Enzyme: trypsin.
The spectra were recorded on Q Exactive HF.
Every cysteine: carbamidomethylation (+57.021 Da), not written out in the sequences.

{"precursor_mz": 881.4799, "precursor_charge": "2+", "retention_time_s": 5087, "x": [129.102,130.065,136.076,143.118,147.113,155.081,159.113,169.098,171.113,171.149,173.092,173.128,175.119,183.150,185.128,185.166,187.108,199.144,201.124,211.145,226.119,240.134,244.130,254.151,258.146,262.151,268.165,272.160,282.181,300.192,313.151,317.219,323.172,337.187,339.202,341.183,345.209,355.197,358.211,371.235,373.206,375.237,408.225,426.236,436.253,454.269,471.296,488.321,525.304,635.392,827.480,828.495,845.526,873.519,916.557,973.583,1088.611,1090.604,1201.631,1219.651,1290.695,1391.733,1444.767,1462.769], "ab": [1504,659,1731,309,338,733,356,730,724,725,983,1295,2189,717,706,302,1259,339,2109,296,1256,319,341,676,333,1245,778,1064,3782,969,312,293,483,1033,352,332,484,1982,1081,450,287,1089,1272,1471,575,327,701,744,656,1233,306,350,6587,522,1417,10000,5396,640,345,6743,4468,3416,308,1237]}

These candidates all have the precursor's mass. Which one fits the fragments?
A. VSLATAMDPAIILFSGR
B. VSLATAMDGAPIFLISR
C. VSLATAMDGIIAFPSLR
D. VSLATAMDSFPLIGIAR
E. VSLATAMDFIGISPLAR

VSLATAMDGAPIFLISR, option B. Tally of matched b and y ions: 10 for A, 16 for B, 12 for C, 10 for D and 10 for E.

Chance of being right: 99%
Explained peaks: y(9) = 973.583, y(11) = 1219.651, y(7) = 845.526, y(10) = 1088.611, y(12) = 1290.695, b(3)-18 = 282.181, y(13) = 1391.733, y(1) = 175.119, SL internal = 201.124, y(8) = 916.557, SL-28 internal = 173.128, b(2) = 187.108, GAP internal = 226.119, y(2) = 262.151, y(14) = 1462.769, y(5) = 635.392, y(3) = 375.237, y(3)-17 = 358.211, SLA internal = 272.160, AT internal = 173.092, b(3) = 300.192, y(4) = 488.321, AT-18 internal = 155.081, b(2)-18 = 169.098, PI-28 internal = 183.150, LA internal = 185.128, y(4)-17 = 471.296, SLA-18 internal = 254.151, b(6)-18 = 525.304, b(4) = 371.235, a(2) = 159.113, GAPI internal = 339.202, y(7)-17 = 828.495, y(11)-18 = 1201.631, ATA internal = 244.130, b(5)-18 = 454.269, y(14)-18 = 1444.767, PI internal = 211.145, SLAT internal = 373.206